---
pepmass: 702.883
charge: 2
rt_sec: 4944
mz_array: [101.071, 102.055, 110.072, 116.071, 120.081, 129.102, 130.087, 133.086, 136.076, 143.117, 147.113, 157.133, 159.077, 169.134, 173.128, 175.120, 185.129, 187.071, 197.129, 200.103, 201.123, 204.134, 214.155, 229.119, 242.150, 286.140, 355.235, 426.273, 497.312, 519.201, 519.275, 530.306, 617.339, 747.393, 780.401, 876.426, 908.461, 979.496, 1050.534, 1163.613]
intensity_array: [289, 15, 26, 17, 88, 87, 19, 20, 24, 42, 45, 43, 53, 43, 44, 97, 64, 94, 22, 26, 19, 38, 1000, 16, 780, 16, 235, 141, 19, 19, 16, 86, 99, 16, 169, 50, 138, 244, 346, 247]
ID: [Carbamidomethyl]-ALIAAQYSGAQVR, probability 70%; or other, probability 30%
Labelled peaks:
* 175.12 = y1 +R
* 530.31 = y5
* 617.34 = y6 +S
* 780.40 = y7 +Y
* 908.46 = y8 +Q
* 979.50 = y9 +A
* 1050.53 = y10 +A
* 1163.61 = y11 +I
* 242.15 = b2 +[Carbamidomethyl]-AL
* 355.24 = b3 +I
* 426.27 = b4 +A
* 497.31 = b5 +A
* 101.07 = a1
* 214.16 = a2
* 157.13 = internal IA-28
* 185.13 = internal IA
* 200.10 = internal AQ
* 136.08 = imm Y

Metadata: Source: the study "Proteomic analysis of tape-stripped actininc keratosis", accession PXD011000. This sample is of Homo sapiens origin. Tape-stripped stratum corneum; RapiGest extraction with sonication and heating, TCEP reduction, iodoacetamide alkylation, trypsin digestion, Oasis HLB desalting; label-free LC-MS/MS on Q Exactive. The sample: material: skin stratum corneum (tape strip); clinical group: normal skin. Proteins were digested with trypsin. The fragmentation method was HCD, and the measurements were made on Q Exactive.